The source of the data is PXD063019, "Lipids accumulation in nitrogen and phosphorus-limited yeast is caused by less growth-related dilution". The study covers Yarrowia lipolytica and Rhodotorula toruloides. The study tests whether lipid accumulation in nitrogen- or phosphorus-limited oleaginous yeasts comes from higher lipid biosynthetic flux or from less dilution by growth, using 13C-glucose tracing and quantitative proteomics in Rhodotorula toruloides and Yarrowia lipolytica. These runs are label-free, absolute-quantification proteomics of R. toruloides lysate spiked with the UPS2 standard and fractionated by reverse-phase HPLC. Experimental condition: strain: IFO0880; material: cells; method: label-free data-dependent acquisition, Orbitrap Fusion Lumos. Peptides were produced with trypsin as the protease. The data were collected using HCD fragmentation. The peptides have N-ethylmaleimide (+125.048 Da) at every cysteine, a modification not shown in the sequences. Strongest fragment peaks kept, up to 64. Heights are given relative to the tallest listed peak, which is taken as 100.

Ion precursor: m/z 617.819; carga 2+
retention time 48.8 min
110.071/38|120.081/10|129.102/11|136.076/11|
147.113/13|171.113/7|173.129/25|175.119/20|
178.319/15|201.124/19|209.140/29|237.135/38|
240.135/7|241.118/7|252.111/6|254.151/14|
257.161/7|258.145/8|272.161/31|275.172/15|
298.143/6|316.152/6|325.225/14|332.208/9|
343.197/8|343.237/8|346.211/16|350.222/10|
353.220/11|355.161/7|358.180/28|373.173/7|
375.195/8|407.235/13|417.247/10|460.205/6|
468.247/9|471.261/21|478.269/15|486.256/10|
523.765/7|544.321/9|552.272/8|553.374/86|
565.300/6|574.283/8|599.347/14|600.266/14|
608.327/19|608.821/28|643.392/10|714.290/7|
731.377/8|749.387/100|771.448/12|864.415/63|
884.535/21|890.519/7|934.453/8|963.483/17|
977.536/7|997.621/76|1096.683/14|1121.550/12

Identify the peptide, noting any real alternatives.
LGTVDPSSPFSK
Match confidence: 0.99

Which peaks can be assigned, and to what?
imm(F) = 120.081, y1-H2O = 129.102, y1 = 147.113, b2 = 171.113, int GTV-H2O = 240.135, b3-H2O = 254.151, int GTV = 258.145, b3 = 272.161, int TVD-H2O = 298.143, int TVD = 316.152, b4-H2O = 353.220, int GTVD = 373.173, y7++ = 375.195, b5-H2O = 468.247, y4 = 478.269, b5 = 486.256, y10-H2O++ = 523.765, y11-H2O++ = 552.272, y5 = 565.300, precursor-H2O++ = 608.821, y7-H2O = 731.377, y7 = 749.387, y8 = 864.415, y9 = 963.483, y11 = 1121.550

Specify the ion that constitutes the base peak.
mz=749.387; ion=y7; description=the last 7 residues (PSSPFSK), charge 1+